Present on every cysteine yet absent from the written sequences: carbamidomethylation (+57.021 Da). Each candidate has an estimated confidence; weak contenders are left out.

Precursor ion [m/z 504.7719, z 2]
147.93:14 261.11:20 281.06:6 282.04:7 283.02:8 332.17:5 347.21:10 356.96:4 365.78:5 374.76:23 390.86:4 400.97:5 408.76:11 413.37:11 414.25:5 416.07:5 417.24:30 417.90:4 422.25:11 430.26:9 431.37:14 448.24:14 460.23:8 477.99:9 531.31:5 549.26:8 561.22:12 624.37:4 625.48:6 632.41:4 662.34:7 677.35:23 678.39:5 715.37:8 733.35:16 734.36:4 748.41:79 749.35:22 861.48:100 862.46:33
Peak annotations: {"147.93": "y1", "261.11": "y2", "332.17": "y3", "347.21": "b3", "374.76": "b7^2", "430.26": "b4-H2O", "431.37": "b8^2", "448.24": "b4", "460.23": "y4", "531.31": "b5-H2O", "549.26": "b5", "561.22": "y5", "662.34": "y6", "677.35": "b6", "678.39": "b6 isotope", "715.37": "y7-H2O", "733.35": "y7", "734.36": "y7 isotope", "748.41": "b7", "749.35": "b7 isotope", "861.48": "b8", "862.46": "b8 isotope"}
Interpretation: KFATTQALE (secure)
Modifications: none
Chemical formula: C45H73N11O15
Monoisotopic mass: 1007.5288 Da
Precursor error: +0.5 ppm
Bond coverage: 7 of 8
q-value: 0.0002
Observed mass: 1007.529 Da
Residues the ladder does not order: K1-F2

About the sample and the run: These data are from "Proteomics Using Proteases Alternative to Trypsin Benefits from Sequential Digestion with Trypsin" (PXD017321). The origin of the sample is Schizosaccharomyces pombe OY26. Recorded for this sample: strain: oy26; material: whole cell lysate; extract: in-gel digest with GluC. Protease for the digest: Glu-C. The spectra come from LTQ Orbitrap Elite, and fragmentation was by CID. MS2 resolution: low (0.5 m/z tolerance).